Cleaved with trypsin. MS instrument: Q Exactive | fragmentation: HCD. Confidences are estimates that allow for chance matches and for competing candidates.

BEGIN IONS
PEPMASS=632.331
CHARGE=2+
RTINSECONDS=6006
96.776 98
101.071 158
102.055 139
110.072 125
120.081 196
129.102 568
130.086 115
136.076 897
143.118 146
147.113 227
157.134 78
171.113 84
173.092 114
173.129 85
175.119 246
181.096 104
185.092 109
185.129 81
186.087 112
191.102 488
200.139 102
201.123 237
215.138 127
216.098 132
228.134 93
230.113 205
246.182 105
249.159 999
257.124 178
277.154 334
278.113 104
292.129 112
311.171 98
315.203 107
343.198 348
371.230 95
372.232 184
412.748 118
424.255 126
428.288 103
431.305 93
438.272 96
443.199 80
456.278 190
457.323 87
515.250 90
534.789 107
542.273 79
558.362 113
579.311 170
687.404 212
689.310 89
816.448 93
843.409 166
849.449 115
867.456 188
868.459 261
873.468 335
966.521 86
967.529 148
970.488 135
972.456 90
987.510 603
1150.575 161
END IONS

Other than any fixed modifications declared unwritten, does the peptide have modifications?
No, none.

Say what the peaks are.
y1 = 147.11; y2 = 246.18; y6 = 558.36; y7 = 687.40; y8 = 816.45; y9 = 873.47; y10 = 987.51; y11 = 1150.58; b2 = 277.15; y1-H2O = 129.10; y1-NH3 = 130.09; y10-NH3 = 970.49; a2 = 249.16; imm. E = 102.06; imm. Y = 136.08

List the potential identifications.
IYNGEEAAAVVK
P(correct): 99%
Alternatives: n/a

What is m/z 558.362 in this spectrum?
Ion y6 is the peak at m/z 558.362: the last 6 residues (AAAVVK), charge 1+.

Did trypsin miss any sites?
None present.

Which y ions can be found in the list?
y1, y2, y6, y7, y8, y9, y10 and y11.